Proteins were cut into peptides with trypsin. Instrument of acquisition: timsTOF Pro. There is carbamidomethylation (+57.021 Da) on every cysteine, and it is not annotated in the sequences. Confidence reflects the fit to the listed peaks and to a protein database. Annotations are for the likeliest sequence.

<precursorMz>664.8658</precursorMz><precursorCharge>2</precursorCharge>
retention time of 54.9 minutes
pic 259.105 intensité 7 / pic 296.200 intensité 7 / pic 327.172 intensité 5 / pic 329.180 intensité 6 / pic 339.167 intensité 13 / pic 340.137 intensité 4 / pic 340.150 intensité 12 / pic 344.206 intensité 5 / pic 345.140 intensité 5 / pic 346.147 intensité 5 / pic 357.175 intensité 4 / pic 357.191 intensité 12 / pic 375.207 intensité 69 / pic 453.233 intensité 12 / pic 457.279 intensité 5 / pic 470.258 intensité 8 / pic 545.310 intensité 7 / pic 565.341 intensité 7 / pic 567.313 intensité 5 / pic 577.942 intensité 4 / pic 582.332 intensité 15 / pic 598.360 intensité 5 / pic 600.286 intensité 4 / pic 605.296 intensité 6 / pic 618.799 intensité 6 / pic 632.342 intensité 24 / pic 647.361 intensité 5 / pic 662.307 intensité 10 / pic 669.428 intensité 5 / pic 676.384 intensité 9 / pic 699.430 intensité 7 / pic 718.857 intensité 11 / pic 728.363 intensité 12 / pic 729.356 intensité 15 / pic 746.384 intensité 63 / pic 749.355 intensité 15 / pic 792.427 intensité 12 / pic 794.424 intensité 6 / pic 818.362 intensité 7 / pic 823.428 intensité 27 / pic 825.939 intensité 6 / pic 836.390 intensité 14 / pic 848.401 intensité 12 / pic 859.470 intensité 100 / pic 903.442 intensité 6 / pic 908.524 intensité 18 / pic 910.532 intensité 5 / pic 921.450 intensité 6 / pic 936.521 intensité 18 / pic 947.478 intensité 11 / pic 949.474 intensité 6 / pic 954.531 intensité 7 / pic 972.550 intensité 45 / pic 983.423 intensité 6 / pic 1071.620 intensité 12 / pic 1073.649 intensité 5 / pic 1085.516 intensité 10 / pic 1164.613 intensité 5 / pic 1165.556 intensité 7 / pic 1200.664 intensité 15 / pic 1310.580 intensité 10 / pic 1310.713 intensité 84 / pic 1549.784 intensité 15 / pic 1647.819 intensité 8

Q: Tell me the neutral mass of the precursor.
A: It comes to 1327.717 Da, via (m/z − 1.00728) × 2.

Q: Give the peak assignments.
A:
y_3 +PMK	375.207
y_5 +GI	545.310
y_6 +S	632.342
y_7 +N	746.384
y_8 +L	859.470
y_9 +I	972.550
y_10 +V	1071.620
y_11 +E	1200.664
b_3 +QEV	357.175
b_4 +I	470.258
b_9	954.531
y_7-NH3	729.356
b_3-H2O	339.167
b_3-NH3	340.150
b_4-NH3	453.233
b_8-H2O	823.428
b_9-H2O	936.521
b_11-H2O	1164.613
a_3	329.180
int NSG	259.105

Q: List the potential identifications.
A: QEVILNSGIPMK
P(correct): 0.99

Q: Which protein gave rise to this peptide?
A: Uncharacterized protein (LOC116042790, A0A8C9WZR1, Sander lucioperca), residues 948 to 959.

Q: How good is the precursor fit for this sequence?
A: Expected m/z 664.8658; deviation +0.1 ppm.